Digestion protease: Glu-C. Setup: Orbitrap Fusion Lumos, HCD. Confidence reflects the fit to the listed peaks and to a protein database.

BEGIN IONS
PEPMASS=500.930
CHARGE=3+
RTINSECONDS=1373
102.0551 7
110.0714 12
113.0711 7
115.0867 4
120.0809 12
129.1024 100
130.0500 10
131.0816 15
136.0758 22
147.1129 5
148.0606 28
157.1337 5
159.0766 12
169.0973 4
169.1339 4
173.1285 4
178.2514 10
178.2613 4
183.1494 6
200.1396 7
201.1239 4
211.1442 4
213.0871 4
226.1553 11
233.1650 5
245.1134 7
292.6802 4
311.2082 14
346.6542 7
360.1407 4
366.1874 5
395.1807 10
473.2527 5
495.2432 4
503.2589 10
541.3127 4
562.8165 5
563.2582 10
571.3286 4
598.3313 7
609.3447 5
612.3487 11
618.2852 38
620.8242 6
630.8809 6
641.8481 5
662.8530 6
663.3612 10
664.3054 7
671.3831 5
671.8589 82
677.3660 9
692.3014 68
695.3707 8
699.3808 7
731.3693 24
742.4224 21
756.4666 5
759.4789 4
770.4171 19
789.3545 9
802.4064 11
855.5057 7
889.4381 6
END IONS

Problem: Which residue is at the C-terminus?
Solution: Glutamate [E].

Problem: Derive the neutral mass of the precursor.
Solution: The neutral mass is 1499.768 Da, from (m/z − 1.00728) × 3.

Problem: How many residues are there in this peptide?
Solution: 15 residues long.

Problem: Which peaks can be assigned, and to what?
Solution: y1 148.0606, y5 503.2589, y6 618.2852, y7 731.3693, y7++ 366.1874, y8 802.4064, y9 889.4381, y13++ 671.8589, b2 159.0766, b6 612.3487, b7 699.3808, b8 770.4171, b13++ 641.8481, b14++ 677.3660, y1-H2O 130.0500, y13-H2O++ 662.8530, a2 131.0816, a7 671.3831, a8 742.4224, int(PRSLS) 541.3127, immonium E 102.0551

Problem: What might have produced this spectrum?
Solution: {"GTPRSLSAIDRAGAE": 0.99}

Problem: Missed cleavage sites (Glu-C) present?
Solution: None.

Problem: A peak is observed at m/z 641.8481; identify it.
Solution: The peak at m/z 641.8481 is the ion b13++, which here means the first 13 residues (GTPRSLSAIDRAG), charge 2+.

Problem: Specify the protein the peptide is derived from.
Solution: Apoptosis-inducing factor 1, mitochondrial (AIFM1, O95831), residues 262 to 276.

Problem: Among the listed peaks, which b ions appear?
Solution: b2, b6, b7, b8, b13 and b14.